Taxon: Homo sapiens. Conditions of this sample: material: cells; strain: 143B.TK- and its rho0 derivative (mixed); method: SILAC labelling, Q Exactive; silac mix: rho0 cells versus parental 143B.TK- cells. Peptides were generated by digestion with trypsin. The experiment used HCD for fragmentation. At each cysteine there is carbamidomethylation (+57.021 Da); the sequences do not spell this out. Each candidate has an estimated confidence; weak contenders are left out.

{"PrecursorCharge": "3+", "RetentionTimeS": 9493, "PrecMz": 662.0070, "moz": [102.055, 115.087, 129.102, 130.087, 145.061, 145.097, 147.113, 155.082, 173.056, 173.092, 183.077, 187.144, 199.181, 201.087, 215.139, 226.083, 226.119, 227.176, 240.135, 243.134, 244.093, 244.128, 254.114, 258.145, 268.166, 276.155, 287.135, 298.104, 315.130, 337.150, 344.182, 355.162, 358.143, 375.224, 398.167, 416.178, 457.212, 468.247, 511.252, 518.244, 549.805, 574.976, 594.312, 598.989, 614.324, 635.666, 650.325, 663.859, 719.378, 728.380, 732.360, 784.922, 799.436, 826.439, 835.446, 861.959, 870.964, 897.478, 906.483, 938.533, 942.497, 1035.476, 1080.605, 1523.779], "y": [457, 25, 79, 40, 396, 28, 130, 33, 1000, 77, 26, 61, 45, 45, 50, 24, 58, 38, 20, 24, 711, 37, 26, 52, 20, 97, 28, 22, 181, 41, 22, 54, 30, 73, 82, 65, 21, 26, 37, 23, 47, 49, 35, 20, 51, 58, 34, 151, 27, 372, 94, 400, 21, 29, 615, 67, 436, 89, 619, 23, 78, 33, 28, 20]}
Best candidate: [+43.0058]-EAATLEVERPLPMEVEK
Estimated confidence: near certain, 99%
Modifications: carbamylation on the N-terminus
Calculated mass: 1982.9983 Da
Error: +0.4 ppm
Matched intensity: 91%
Protein's organism: Homo sapiens
Observed mass: 1982.999 Da
Residues whose order the peaks leave open: P10-L11, P12-E14
Peak identities:
147.11 y1+
276.16 y2+
375.22 y3+
732.36 y6+
942.50 y8+
549.81 y9++
614.32 y10++
663.86 y11++
728.38 y12++
784.92 y13++
835.45 y14++
870.96 y15++
906.48 y16++
173.06 b1+
244.09 b2+
315.13 b3+
416.18 b4+
129.10 y1-H2O+
130.09 y1-NH3+
258.15 y2-H2O+
719.38 y12-H2O++
826.44 y14-H2O++
861.96 y15-H2O++
897.48 y16-H2O++
226.08 b2-H2O+
398.17 b4-H2O+
511.25 b5-H2O+
145.06 a1+
287.14 a3+
145.10 int(AT-CO)
155.08 int(AT-H2O)
173.09 int(AT)
187.14 int(TL-CO)
215.14 int(TL)
226.12 int(AAT-H2O)
243.13 int(LE)
244.13 int(AAT)
344.18 int(TLE)
358.14 int(PME)
457.21 int(PMEV)
102.06 E immonium